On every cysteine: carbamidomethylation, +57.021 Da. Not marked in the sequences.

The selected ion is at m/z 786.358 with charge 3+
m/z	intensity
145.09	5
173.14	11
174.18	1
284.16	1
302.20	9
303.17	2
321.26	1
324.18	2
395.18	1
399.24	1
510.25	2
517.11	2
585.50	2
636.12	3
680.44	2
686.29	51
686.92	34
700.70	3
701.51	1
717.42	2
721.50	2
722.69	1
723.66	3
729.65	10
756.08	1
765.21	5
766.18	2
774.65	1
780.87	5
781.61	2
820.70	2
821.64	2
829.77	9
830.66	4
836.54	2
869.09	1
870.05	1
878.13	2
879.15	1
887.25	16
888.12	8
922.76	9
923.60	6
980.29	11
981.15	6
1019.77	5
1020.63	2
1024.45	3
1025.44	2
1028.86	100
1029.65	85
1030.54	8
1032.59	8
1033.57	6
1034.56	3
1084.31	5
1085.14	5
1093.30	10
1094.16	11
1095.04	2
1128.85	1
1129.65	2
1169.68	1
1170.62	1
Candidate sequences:
1. TAEPDADEEETHPVDLSSLSSK (prob. 99%)
Molecular formula: C97H153N25O43; Share of listed intensity explained: 51%; Backbone bonds with an ion: 11 of 21; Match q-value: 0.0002; Protein match: Bromodomain-containing protein 9 (BRD9, Q9H8M2); Protein positions: 341-362; Species: Homo sapiens; Peptide ends: one end was not made by the enzyme; Order not shown by the fragments: T1-A2, P13-K22
Interpreted peaks:
* 145.09 = a2
* 173.14 = b2
* 302.20 = b3
* 517.11 = y10^2
* 636.12 = y12^2
* 686.29 = y19^3
* 700.70 = y13^2
* 765.21 = y14^2
* 829.77 = y15^2
* 887.25 = y16^2
* 922.76 = y17^2
* 980.29 = y18^2
* 1028.86 = y19^2
* 1032.59 = y10
* 1033.57 = y10 M+1
* 1093.30 = y20^2
* 1169.68 = y11

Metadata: Origin (species): Homo sapiens. Sample details: strain: HEK293 Flp-In T-REx; material: centrosome-nucleus complexes; extract: streptavidin pull-down (BioID). Digest: trypsin. Instrument and fragmentation method: Orbitrap Fusion, CID. Fragment tolerance: 0.5 m/z.